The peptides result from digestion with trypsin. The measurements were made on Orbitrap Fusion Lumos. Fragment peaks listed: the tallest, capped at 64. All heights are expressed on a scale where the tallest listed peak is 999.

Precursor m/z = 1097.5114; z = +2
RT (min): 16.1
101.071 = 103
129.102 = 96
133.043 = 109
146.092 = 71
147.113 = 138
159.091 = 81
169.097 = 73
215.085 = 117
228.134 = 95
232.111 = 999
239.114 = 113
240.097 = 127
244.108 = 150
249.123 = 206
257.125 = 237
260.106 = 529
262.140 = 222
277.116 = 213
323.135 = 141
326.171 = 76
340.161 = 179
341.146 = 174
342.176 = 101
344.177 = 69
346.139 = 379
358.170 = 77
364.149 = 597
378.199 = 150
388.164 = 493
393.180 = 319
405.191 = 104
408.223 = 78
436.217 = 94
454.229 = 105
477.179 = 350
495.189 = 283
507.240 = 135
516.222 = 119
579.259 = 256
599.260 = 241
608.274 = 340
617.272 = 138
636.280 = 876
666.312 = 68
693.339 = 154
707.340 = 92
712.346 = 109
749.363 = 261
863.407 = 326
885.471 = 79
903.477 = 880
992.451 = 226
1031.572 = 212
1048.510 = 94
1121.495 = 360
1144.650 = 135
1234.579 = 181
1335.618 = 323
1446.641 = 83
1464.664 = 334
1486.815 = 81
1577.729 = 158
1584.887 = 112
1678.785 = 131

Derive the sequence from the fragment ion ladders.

Converting the precursor at m/z 1097.5114 (2+) to neutral mass gives 2193.008 Da.

y series, read from the C-terminus, beginning at water plus a proton (19.018):
y1 147.113: +128.095 = K
y2 262.140: +115.027 = D
y3 393.180: +131.040 = M
y4 579.259: +186.079 = W
y5 636.280: +57.021 = G
y6 749.363: +113.083 = L/I
y7 863.407: +114.044 = N
y8 992.451: +129.044 = E
y9 1121.495: +129.044 = E
y10 1234.579: +113.084 = L/I
y11 1335.618: +101.039 = T
y12 1464.664: +129.046 = E
y14 1678.785: +214.121 = a gap, perhaps L/I + T
From the final y ion to the whole peptide (MH+): 515.23 = an unassigned stretch

b series, read from the N-terminus, starting from a proton (1.007):
b2 260.106: +259.099 = a gap, perhaps C(+57.02) + V, or M + Q
b3 388.164: +128.058 = Q
b4 516.222: +128.058 = Q
b5 617.272: +101.050 = T

From b 617.272, y 1464.664 and the neutral mass: 113.09 = L/I

Combined: [259.099]QQTLETLEENLGWMDK. These steps give only the mass of each gap. Leu and Ile weigh the same, so both are written L.

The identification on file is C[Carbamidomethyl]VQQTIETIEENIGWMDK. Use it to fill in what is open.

The gap of 259.099 is C[Carbamidomethyl]V, calculated 259.099.
The whole peptide comes to 2193.008 Da, against 2193.008 measured.

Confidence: 0.99
Peak labels: 147.113: y1, 262.140: y2, 393.180: y3, 579.259: y4, 636.280: y5, 749.363: y6, 863.407: y7, 992.451: y8, 1121.495: y9, 1234.579: y10, 1335.618: y11, 1464.664: y12, 1678.785: y14, 260.106: b2, 388.164: b3, 516.222: b4, 617.272: b5, 129.102: y1-H2O, 599.260: b5-H2O, 712.346: b6-H2O, 133.043: a1, 232.111: a2, 228.134: int(VQ), 244.108: int(GW), 257.125: int(QQ), 340.161: int(QQT-H2O), 358.170: int(QQT), 101.071: Imm-Q, 159.091: Imm-W